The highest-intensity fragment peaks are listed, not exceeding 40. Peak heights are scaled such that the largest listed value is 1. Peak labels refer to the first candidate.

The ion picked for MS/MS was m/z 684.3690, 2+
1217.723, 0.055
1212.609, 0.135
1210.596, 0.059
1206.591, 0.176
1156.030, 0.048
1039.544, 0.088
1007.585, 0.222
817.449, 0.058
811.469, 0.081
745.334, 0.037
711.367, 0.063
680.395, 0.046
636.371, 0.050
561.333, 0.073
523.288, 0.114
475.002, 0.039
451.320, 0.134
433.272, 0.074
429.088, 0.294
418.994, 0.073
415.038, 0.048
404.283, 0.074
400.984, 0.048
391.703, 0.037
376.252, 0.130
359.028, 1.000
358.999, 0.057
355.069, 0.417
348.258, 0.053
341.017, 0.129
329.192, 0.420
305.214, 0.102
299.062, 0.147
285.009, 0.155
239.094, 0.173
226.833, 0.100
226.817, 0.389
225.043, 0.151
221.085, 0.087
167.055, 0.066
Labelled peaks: 329.192 [y3], 404.283 [b1], 680.395 [b3], 1039.544 [b6], 305.214 [intact tag]
Possible peptides: {"[+304.2071]-VFELMDGPR": "90%"}
PTMs: a TMTpro tag on the N-terminus
Chemical formula: C55[13C]7H99N13[15N]2O17S
Calculated monoisotopic mass: 1366.7240 Da
Precursor mass error: -0.4 ppm
Explained intensity: 13%
Bond coverage: 3 of 8
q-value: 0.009
Observed mass: 1366.723 Da
Order not shown by the fragments: F2-E3, L4-D6, G7-R9

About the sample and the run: Protease: trypsin. Instrument | Orbitrap Fusion Lumos.